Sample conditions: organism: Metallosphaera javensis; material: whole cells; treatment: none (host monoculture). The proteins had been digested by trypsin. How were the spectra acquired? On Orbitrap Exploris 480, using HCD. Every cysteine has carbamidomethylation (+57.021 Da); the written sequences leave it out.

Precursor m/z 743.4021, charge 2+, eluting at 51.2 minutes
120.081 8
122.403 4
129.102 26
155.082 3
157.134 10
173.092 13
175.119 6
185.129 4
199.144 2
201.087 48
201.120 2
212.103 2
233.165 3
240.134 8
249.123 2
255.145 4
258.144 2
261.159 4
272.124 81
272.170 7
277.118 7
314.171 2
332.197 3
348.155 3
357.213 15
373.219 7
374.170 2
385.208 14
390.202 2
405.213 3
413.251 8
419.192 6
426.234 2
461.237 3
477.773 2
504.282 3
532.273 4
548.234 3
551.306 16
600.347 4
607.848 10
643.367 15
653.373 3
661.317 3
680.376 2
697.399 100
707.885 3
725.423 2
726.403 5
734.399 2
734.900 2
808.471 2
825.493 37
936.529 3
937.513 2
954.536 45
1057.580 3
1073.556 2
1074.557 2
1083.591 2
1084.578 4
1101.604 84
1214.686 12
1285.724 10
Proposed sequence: AEAIFEKPNITPR
P(correct): 90%
Not ruled out: none
PTMs: none
Mass error: -6.1 ppm
Explained intensity: 90%
Backbone bonds with an ion: 11 of 12
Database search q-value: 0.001
Observed mass: 1484.790 Da
Cleavage: one end was not made by the enzyme
Order not shown by the fragments: N9-I10
Explained peaks:
- 120.081: immonium F
- 157.134: int. AI-CO
- 173.092: a2
- 175.119: y1
- 185.129: int. AI
- 201.087: b2
- 212.103: int. PN
- 233.165: int. IF-CO
- 240.134: int. EK-H2O
- 249.123: int. FE-CO
- 255.145: y2-NH3
- 258.144: int. EK
- 261.159: int. IF
- 272.124: b3
- 272.170: y2
- 277.118: int. FE
- 314.171: int. EAI
- 332.197: int. AIF
- 357.213: a4
- 373.219: y3
- 385.208: b4
- 390.202: int. IFE
- 405.213: int. FEK
- 413.251: y7++
- 426.234: int. PNIT
- 461.237: int. EAIF
- 477.773: y8++
- 504.282: a5
- 532.273: b5
- 551.306: y9++
- 600.347: y5
- 607.848: y10++
- 643.367: y11++
- 661.317: b6
- 680.376: y6-NH3
- 697.399: y6
- 707.885: y12++
- 734.399: p-H2O++
- 734.900: p-NH3++
- 808.471: y7-NH3
- 825.493: y7
- 936.529: y8-H2O
- 937.513: y8-NH3
- 954.536: y8
- 1083.591: y9-H2O
- 1084.578: y9-NH3
- 1101.604: y9
- 1214.686: y10
- 1285.724: y11